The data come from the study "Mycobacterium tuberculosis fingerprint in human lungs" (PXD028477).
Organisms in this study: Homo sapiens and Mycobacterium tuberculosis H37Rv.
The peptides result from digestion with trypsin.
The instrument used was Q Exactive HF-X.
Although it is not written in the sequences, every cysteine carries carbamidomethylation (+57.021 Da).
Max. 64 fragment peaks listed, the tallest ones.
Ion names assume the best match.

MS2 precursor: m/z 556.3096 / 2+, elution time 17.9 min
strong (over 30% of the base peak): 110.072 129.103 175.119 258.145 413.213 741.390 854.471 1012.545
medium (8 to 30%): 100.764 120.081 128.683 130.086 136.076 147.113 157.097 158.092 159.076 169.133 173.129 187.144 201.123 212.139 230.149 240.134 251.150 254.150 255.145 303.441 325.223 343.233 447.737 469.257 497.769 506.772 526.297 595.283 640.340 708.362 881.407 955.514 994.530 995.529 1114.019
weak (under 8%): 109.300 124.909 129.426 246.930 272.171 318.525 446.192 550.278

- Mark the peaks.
  y1+ 147.11, y3+ 413.21, y4+ 526.30, y5+ 640.34, y6+ 741.39, y7+ 854.47, y8+ 955.51, y9+ 1012.55, y9++ 506.77, b2+ 157.10, b3+ 258.15, y1-NH3+ 130.09, y8-H2O++ 469.26, y9-H2O+ 994.53, y9-NH3+ 995.53, y9-H2O++ 497.77, b3-H2O+ 240.13, a2+ 129.10, a3+ 230.15, internal GT 159.08, internal LH 251.15, imm H 110.07

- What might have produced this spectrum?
  VGTLTNLHEK
Match probability: 99%
Alternative assignments: none close